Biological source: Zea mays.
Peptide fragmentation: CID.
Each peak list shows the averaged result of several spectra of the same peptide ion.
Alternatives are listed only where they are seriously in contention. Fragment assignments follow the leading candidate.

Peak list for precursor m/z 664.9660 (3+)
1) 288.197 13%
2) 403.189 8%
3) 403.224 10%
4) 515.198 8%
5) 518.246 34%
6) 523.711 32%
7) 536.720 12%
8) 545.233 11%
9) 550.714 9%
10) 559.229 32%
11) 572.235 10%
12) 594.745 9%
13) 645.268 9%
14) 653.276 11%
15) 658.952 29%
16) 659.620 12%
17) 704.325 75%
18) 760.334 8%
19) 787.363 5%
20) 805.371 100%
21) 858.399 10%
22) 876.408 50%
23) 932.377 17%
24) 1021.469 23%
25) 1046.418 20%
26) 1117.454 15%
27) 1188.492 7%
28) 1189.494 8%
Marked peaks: y(2) (288.197) | y(6)++ (403.189) | y(3) (403.224) | b(9)-NH3++ (515.198) | y(4) (518.246) | b(9)++ (523.711) | b(10)-NH3++ (550.714) | b(10)++ (559.229) | b(11)++ (594.745) | b(12)++ (645.268) | prec-H2O+++ (658.952) | y(5) (704.325) | b(6) (760.334) | y(6)-H2O (787.363) | y(6) (805.371) | y(7)-H2O (858.399) | y(7) (876.408) | b(8) (932.377) | b(9) (1046.418) | b(10) (1117.454) | b(11) (1188.492) | b(11) iso1 (1189.494)
Possible sequences:
1) YTAHWTGDNAATWDDLR (confidence 99%)
Cleavages seen: 9 of 16; Residues whose order the peaks leave open: Y1-T6, G7-D8, L16-R17